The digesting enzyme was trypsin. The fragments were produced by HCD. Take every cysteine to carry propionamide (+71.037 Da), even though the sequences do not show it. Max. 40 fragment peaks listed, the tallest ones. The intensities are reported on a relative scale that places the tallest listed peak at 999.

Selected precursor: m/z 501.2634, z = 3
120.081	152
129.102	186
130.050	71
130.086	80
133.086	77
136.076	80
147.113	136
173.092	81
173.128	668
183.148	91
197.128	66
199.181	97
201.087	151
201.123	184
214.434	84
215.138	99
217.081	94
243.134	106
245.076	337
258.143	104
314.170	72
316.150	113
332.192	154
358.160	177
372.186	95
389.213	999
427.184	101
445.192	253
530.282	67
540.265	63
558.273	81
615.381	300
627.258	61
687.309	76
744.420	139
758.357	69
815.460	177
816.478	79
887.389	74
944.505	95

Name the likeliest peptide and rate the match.
SLDEIEAELLGGQK
Probability: 0.99

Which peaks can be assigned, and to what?
129.102 (y1-H2O), 130.086 (y1-NH3), 147.113 (y1), 173.092 (EA-CO internal), 173.128 (a2), 201.087 (EA internal), 201.123 (b2), 215.138 (EI-CO internal), 217.081 (DE-CO internal), 243.134 (EI internal), 245.076 (DE internal), 258.143 (y2-NH3), 314.170 (IEA internal), 316.150 (b3), 332.192 (y3), 358.160 (LDE internal), 372.186 (y4-NH3), 389.213 (y4), 427.184 (b4-H2O), 445.192 (b4), 530.282 (a5), 540.265 (b5-H2O), 558.273 (b5), 615.381 (y6), 687.309 (b6), 744.420 (y7), 758.357 (b7), 815.460 (y8), 887.389 (b8), 944.505 (y9)

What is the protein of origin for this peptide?
Glycerol-3-phosphate dehydrogenase [NAD(+)] (PANT1444_LOCUS19592, A0A7S0I2A4, Phaeocystis antarctica), residues 302 to 315 (other genes whose proteins hold it: 3).

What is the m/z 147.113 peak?
For m/z 147.113, the assignment is y1: the last residue (K), charge 1+.